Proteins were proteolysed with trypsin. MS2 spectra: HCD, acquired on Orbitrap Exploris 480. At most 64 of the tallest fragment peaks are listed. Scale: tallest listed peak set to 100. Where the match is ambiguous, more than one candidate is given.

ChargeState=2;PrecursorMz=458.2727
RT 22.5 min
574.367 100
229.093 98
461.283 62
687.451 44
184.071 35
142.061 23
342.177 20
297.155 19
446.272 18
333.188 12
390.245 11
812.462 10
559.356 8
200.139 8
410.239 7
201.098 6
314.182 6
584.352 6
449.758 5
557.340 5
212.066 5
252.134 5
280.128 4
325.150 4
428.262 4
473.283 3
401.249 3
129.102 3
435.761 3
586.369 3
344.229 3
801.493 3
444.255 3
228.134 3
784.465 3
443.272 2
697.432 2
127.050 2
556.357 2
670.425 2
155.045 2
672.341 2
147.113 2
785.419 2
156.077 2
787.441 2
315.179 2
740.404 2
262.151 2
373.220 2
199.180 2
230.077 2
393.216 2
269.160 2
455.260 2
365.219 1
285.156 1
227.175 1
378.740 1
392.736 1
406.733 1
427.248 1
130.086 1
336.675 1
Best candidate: (+57.02)-GNILASRK
Assignment confidence: 0.80
Close rivals: another sequence or form - 0.20
Measured neutral mass: 914.531 Da
Assigned peaks: y1-H2O 129.102; y1-NH3 130.086; y1 147.113; int(IL-CO) 199.180; int(NI-CO) 200.139; a2 201.098; b2-NH3 212.066; int(IL) 227.175; int(NI) 228.134; b2 229.093; a3 314.182; int(ASR) 315.179; b3-NH3 325.150; b3 342.177; y6++ 344.229; y3-NH3 373.220; y3 390.245; y7-NH3++ 392.736; y7++ 401.249; int(LASR) 428.262; y4-H2O 443.272; y4-NH3 444.255; precursor-NH3++ 449.758; b4 455.260; y4 461.283; y5-H2O 556.357; y5-NH3 557.340; y5 574.367; y6-NH3 670.425; y6 687.451; y7-NH3 784.465; y7 801.493